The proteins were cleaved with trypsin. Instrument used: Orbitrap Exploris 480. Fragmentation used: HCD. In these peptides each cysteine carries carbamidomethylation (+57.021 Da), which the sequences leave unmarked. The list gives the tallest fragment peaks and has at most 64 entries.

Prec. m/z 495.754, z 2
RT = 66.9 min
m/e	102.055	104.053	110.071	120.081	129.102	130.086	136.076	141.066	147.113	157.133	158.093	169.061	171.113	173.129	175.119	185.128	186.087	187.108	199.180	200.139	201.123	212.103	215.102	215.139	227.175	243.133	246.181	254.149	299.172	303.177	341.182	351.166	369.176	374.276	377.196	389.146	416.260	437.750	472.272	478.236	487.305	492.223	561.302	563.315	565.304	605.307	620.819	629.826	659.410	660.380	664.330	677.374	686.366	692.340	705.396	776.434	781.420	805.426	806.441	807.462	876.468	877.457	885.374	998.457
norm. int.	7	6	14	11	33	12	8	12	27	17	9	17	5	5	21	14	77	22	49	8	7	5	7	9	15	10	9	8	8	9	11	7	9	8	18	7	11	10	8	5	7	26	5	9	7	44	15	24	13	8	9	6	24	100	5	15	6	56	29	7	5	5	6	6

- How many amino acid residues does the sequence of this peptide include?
  9 residues in total.

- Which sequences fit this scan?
  ANLSLDAMR
Match confidence: 0.99

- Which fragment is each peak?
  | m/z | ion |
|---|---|
| 104.053 | imm M |
| 158.093 | a2+ |
| 169.061 | b2-NH3+ |
| 175.119 | y1+ |
| 186.087 | b2+ |
| 299.172 | b3+ |
| 369.176 | b4-NH3+ |
| 377.196 | y3+ |
| 492.223 | y4+ |
| 605.307 | y5+ |
| 692.340 | y6+ |
| 805.426 | y7+ |

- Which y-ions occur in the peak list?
  y1, y3, y4, y5, y6 and y7.

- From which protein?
  Member of rubrerythrin family of electron transporters (mbfA, Q1MMP9, Rhizobium johnstonii), residues 101 to 109; number of other genes with the same peptide: 13.

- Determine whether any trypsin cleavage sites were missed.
  It has none.